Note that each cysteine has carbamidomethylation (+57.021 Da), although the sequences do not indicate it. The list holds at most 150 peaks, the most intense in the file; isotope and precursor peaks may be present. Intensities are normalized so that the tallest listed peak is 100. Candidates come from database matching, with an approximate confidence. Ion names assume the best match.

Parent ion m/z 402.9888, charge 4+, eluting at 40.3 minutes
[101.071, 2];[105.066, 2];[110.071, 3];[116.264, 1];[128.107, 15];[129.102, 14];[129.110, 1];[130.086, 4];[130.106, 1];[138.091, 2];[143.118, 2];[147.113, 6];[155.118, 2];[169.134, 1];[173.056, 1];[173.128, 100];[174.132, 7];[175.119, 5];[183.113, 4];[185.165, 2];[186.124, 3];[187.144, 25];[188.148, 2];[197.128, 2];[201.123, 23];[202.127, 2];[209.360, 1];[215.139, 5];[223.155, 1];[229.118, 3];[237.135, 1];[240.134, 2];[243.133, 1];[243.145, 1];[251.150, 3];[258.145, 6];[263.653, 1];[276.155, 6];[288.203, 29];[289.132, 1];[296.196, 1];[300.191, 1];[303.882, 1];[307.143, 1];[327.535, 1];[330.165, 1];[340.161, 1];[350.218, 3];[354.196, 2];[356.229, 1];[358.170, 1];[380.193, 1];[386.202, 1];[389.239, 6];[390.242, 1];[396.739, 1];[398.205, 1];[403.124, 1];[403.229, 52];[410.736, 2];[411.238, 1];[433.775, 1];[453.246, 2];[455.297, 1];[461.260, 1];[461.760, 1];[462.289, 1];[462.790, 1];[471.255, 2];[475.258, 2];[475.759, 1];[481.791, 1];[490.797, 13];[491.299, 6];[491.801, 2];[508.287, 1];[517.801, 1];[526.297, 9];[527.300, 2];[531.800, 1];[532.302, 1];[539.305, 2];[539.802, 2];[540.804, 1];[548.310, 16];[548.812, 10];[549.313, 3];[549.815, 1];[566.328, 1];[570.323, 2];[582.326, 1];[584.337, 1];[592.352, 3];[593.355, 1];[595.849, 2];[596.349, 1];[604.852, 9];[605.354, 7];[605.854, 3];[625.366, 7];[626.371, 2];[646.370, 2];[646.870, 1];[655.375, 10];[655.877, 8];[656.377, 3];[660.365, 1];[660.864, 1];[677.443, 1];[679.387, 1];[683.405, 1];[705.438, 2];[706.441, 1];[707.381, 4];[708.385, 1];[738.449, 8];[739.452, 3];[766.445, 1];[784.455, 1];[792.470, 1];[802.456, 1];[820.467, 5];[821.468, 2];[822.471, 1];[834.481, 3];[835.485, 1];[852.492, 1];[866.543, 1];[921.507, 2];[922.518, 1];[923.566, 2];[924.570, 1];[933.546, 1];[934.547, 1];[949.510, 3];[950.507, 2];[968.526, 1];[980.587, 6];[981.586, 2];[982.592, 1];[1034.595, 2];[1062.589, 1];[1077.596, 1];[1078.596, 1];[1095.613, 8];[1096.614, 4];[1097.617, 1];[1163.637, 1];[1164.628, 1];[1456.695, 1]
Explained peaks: 147.113 y1 +K | 276.155 y2 +Q[Deamidated] | 389.239 y3 +L | 526.297 y4 +H | 263.653 y4^2 | 625.366 y5 +V | 738.449 y6 +L | 866.543 y7 +K | 433.775 y7^2 | 923.566 y8 +G | 462.289 y8^2 | 980.587 y9 +G | 490.797 y9^2 | 327.535 y9^3 | 1095.613 y10 +D | 548.310 y10^2 | 604.852 y11^2 +L | 655.375 y12^2 +T | 201.123 b2 +SI | 300.191 b3 +V | 129.102 y1-H2O | 130.086 y1-NH3 | 258.145 y2-H2O | 508.287 y4-H2O | 1077.596 y10-H2O | 539.305 y10-H2O^2 | 539.802 y10-NH3^2 | 595.849 y11-H2O^2 | 646.370 y12-H2O^2 | 183.113 b2-H2O | 173.128 a2 | 173.056 int(DG) | 186.124 int(GK) | 187.144 int(TL-CO) | 197.128 int(TL-H2O) | 215.139 int(TL) | 223.155 int(HL-CO) | 229.118 int(LD) | 237.135 int(VH) | 243.133 int(LQ[Deamidated]) | 243.145 int(GGK) | 251.150 int(HL) | 330.165 int(TLD) | 350.218 int(LVH) | 356.229 int(GGKL) | 358.170 int(DGGK) | 380.193 int(HLQ[Deamidated]) | 110.071 imm(H) | 130.106 y1-H2O M+1 | 174.132 a2 M+1 | 188.148 int(TL-CO) M+1 | 202.127 b2 M+1 | 390.242 y3 M+1 | 462.790 y8^2 M+1 | 491.299 y9^2 M+1 | 491.801 y9^2 M+2 | 527.300 y4 M+1 | 548.812 y10^2 M+1 | 549.313 y10^2 M+2 | 549.815 y10^2 M+3 | 596.349 y11-H2O^2 M+1 | 605.354 y11^2 M+1 | 605.854 y11^2 M+2 | 626.371 y5 M+1 | 646.870 y12-H2O^2 M+1 | 655.877 y12^2 M+1 | 656.377 y12^2 M+2 | 739.452 y6 M+1 | 924.570 y8 M+1 | 981.586 y9 M+1 | 982.592 y9 M+2 | 1078.596 y10-H2O M+1 | 1096.614 y10 M+1 | 1097.617 y10 M+2
Rank 1: SIVTLDGGKLVHLQ[Deamidated]K
Certainty: 99%
Theoretical neutral mass: 1607.9247 Da; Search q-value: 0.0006; Protein match: Fatty acid-binding protein, heart (FABP3, P05413); Location: 83-97; Organism: Homo sapiens; Observed mass: 1607.926 Da; Order not fixed by the main ion series: S1-I2

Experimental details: Source organism: Homo sapiens. Recorded for this sample: material: right atrium biopsy; clinical group: mitral valve regurgitation; fraction: 12. The proteins underwent trypsin digestion. Recorded with HCD fragmentation (instrument: Q Exactive).